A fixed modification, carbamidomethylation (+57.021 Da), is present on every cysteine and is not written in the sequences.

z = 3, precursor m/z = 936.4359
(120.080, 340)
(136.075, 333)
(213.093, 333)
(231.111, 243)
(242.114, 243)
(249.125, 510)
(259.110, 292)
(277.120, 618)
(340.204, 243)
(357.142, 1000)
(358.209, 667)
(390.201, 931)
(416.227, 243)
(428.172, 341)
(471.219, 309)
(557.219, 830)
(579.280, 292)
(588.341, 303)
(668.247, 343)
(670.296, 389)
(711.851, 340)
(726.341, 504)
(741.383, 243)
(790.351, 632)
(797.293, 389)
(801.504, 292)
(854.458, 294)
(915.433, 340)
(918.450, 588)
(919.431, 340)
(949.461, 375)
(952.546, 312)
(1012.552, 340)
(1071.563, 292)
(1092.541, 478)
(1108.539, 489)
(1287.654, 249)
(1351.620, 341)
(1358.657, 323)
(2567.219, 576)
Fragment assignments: 790.351 = y6, 918.450 = y7 +K, 1351.620 = y11, 711.851 = y12(2+) +A, 949.461 = y16(2+), 2567.219 = y23, 668.247 = b7, 797.293 = b8 +E, 579.280 = y5-CH4SO, 726.341 = y6-CH4SO, 242.114 = int(PGS), 357.142 = int(PGSD), 557.219 = int(PGSDAE), 120.080 = F immonium, 136.075 = Y immonium
Peptide call: [-17.0265]-QEPGSDAEIKEFAAGYNVKFDM[+15.9949]FSK
P(correct): 0.90
Could also be: none found
Monoisotopic mass: 2806.2796 Da | Precursor mass error: +2.2 ppm | Bonds covered: 8 of 24 | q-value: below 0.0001 | From protein: Phospholipid hydroperoxide glutathione peroxidase (GPX4, P36968) | Protein positions: 108-132 | Protein's organism: Sus scrofa | Observed mass: 2806.286 Da

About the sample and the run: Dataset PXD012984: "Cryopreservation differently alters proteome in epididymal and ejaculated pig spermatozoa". The sample was prepared from Sus scrofa domesticus. Experimental condition: material: spermatozoa. Digestion was done with trypsin. The instrument used was TripleTOF 5600.